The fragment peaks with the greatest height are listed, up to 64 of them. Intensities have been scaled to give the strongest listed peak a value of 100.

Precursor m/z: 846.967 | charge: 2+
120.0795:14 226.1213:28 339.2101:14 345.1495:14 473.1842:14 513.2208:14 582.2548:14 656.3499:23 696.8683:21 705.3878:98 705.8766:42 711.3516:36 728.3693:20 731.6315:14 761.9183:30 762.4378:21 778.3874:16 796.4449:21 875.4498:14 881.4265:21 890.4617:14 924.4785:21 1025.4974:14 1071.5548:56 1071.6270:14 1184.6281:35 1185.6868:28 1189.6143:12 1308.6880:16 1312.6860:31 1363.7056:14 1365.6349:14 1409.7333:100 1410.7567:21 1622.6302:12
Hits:
1. GLIPQLFQNPAEIPR - 99%
Chemical formula: C78H125N21O21
Calculated monoisotopic mass: 1691.9359 Da
Cleavages seen: 8 of 14
Peaks accounted for: y12 at 1409.7333, y12++ at 705.3878, y9 at 1071.5548, y10 at 1184.6281, y11 at 1312.6860, y13++ at 761.9183, int. PQ at 226.1213, y8 at 924.4785, y12-NH3++ at 696.8683, y7 at 796.4449, y12 isotope at 1410.7567, int. PQLFQN at 728.3693, y7-H2O at 778.3874, b12 at 1308.6880, Imm-F at 120.0795

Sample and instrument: Source species: Opisthorchis viverrini. Recorded for this sample: material: 120k extracellular vesicles from adult worm excretory/secretory products; medium: RPMI 1640 with 1% glucose; extract: intravesicular cargo proteins (sonication release); fraction: gel slice 2. Peptides were produced with trypsin as the protease. Spectra from TripleTOF 6600.